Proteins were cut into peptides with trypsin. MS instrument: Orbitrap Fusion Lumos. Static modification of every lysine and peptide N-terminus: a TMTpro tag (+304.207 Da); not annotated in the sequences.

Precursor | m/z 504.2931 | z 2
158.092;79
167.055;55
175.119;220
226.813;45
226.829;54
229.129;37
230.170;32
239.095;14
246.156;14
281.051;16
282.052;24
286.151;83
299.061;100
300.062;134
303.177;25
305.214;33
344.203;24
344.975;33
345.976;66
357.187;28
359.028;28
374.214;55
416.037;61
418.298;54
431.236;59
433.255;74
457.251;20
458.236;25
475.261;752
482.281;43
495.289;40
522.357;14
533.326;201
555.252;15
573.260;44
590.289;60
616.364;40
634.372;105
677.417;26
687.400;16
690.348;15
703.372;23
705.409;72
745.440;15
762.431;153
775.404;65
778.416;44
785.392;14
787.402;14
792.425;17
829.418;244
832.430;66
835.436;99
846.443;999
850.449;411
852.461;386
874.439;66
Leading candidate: LDTAGAR
Assignment confidence: high
Modifications: only the fixed ones
Precursor mass error: -1.5 ppm
Backbone bonds with an ion: 6 of 6
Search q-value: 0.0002
Assigned peaks:
475.261: y5
175.119: y1
533.326: b2
762.431: b5
634.372: b3
286.151: y3-NH3
158.092: y1-NH3
705.409: b4
590.289: y6
374.214: y4
418.298: b1
573.260: y6-NH3
495.289: p-H2O(2+)
616.364: b3-H2O
229.129: y2-NH3
305.214: whole tag
357.187: y4-NH3
677.417: a4
458.236: y5-NH3
303.177: y3
457.251: y5-H2O
687.400: b4-H2O
246.156: y2